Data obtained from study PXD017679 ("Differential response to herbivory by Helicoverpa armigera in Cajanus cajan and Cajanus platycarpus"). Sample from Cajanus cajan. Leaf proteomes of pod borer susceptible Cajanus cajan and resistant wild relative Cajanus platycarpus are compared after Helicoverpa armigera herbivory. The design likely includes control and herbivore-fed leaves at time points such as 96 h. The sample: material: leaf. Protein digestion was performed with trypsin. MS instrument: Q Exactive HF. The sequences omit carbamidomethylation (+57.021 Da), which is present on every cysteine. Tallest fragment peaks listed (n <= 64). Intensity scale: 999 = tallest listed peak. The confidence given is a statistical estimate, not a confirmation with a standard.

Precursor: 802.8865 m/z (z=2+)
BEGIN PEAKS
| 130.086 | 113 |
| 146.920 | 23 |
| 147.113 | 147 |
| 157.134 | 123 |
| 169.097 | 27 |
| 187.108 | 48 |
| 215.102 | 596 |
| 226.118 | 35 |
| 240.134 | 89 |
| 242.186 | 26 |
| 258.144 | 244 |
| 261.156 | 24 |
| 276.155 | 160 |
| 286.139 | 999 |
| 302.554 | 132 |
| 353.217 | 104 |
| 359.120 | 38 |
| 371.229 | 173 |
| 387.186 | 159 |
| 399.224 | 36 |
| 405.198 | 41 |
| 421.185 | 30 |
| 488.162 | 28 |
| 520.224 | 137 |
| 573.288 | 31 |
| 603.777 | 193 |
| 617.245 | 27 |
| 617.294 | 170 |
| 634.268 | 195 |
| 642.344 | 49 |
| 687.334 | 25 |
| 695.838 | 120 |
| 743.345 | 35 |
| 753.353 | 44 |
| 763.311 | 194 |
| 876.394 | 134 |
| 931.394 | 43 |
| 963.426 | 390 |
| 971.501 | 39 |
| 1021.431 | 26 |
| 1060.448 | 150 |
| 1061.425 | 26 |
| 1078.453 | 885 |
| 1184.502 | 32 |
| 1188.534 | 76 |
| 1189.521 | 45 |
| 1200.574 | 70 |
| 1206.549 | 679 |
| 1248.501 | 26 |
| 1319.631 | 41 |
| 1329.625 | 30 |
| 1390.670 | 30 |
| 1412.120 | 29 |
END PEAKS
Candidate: VDAIKDSLENDEEK (0.99)
PTMs: none
Formula: C66H109N17O29
Calculated mass: 1603.7577 Da
Error: +0.5 ppm
Explained intensity: 86%
Protein match: RuBisCO large subunit-binding protein subunit beta, chloroplastic (KK1_014420, A0A151SW31)
Residues: 477-490
Order taken from the database: none
Annotation:
m/z 147.113: y1
m/z 276.155: y2
m/z 405.198: y3
m/z 520.224: y4
m/z 634.268: y5
m/z 763.311: y6
m/z 876.394: y7
m/z 963.426: y8
m/z 1078.453: y9
m/z 1206.549: y10
m/z 603.777: y10^2+
m/z 1319.631: y11
m/z 1390.670: y12
m/z 695.838: y12^2+
m/z 753.353: y13^2+
m/z 215.102: b2
m/z 286.139: b3
m/z 399.224: b4
m/z 642.344: b6
m/z 971.501: b9
m/z 1200.574: b11
m/z 1329.625: b12
m/z 130.086: y1-NH3
m/z 387.186: y3-H2O
m/z 617.245: y5-NH3
m/z 1060.448: y9-H2O
m/z 1061.425: y9-NH3
m/z 1188.534: y10-H2O
m/z 1189.521: y10-NH3
m/z 187.108: a2
m/z 258.144: a3
m/z 371.229: a4
m/z 242.186: int. IK
m/z 359.120: int. END
m/z 488.162: int. ENDE